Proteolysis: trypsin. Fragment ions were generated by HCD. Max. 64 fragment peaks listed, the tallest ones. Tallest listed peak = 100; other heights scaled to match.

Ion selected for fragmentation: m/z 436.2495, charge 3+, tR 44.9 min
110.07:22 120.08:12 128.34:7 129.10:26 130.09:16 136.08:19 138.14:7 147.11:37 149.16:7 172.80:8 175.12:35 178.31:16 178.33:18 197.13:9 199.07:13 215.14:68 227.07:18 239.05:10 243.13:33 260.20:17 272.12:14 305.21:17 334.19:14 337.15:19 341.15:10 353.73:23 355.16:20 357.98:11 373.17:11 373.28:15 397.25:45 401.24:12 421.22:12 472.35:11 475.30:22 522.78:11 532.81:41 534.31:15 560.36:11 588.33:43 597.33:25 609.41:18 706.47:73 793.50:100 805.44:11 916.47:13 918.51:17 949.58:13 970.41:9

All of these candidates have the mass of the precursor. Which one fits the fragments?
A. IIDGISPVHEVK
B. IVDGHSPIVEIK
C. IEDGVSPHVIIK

Choice C, IEDGVSPHVIIK. Matched b and y ion counts: 2 for A, 4 for B and 15 for C.

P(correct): 99%
What each peak is: 110.07 immonium H, 129.10 y1-H2O, 130.09 y1-NH3, 147.11 y1, 215.14 a2, 243.13 b2, 260.20 y2, 272.12 int DGV, 305.21 y5 2+, 334.19 int PHV, 353.73 y6 2+, 373.28 y3, 397.25 y7 2+, 472.35 y4, 475.30 y9 2+, 532.81 y10 2+, 588.33 y11-H2O 2+, 597.33 y11 2+, 609.41 y5, 706.47 y6, 793.50 y7, 916.47 b9-H2O, 949.58 y9